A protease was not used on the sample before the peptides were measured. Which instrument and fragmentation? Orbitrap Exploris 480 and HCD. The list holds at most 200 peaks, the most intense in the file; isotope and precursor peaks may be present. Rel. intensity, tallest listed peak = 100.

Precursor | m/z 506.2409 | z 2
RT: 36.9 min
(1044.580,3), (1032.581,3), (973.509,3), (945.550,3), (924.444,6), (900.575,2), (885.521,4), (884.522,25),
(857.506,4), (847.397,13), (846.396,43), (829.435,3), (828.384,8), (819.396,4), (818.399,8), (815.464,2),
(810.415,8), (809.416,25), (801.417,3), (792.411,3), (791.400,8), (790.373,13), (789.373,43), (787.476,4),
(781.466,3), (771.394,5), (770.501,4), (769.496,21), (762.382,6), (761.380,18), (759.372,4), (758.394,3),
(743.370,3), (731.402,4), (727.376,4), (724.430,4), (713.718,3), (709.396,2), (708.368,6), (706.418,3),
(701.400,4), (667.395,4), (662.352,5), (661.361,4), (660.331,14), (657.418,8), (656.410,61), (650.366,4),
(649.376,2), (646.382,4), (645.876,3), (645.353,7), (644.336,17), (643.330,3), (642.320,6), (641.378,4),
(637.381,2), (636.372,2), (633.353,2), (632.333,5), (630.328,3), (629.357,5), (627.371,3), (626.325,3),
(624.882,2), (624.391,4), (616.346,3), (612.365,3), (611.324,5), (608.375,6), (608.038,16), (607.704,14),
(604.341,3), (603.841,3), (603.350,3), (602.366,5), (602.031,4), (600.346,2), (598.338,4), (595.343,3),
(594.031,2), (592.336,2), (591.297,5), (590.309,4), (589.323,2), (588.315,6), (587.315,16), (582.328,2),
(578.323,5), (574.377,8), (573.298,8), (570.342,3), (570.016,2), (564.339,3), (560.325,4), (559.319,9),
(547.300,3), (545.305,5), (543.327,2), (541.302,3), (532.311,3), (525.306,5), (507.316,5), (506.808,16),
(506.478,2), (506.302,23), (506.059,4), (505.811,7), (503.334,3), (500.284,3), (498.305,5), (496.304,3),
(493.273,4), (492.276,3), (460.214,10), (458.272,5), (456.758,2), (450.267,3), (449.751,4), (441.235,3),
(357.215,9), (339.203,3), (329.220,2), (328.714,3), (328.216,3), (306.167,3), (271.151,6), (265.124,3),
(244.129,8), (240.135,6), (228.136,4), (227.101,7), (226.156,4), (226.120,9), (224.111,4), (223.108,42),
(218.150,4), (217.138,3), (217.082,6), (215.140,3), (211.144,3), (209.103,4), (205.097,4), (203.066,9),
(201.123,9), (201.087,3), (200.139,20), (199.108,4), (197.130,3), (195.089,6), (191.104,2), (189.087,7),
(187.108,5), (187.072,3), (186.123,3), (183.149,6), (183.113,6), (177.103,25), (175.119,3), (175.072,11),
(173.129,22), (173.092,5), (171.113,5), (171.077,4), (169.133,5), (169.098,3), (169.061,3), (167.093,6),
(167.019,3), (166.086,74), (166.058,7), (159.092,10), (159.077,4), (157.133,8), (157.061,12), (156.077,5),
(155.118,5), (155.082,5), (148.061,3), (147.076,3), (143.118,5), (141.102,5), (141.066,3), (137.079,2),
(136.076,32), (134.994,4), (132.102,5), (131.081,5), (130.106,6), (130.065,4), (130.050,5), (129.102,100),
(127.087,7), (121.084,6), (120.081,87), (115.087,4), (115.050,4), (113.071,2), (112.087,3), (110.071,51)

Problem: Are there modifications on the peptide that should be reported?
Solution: Modifications to report: none.

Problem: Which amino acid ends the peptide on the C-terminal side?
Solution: F = phenylalanine.

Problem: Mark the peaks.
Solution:
120.081: F immonium
166.086: y(1)+
789.373: b(7)+
846.396: b(8)+
223.108: y(2)+
809.416: y(7)+
761.380: a(7)+
660.331: b(6)+
790.373: b(7)+ isotope
847.397: b(8)+ isotope
175.072: a(2)+
460.214: b(4)+
203.066: b(2)+
828.384: b(8)-H2O+
810.415: y(7)+ isotope
573.298: b(5)+
818.399: a(8)+
791.400: y(7)-H2O+
924.444: y(8)+
708.368: y(6)+
121.084: F immonium isotope
762.382: a(7)+ isotope
642.320: b(6)-H2O+
632.333: a(6)+
458.272: int TRLS
545.305: a(5)+
205.097: y(2)-H2O+
224.111: y(2)+ isotope
819.396: a(8)+ isotope
112.087: R-NH3 immonium

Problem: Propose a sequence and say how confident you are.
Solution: SDTRLSEGF (very high, 99%)

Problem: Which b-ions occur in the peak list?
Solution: b2, b4, b5, b6, b7 and b8.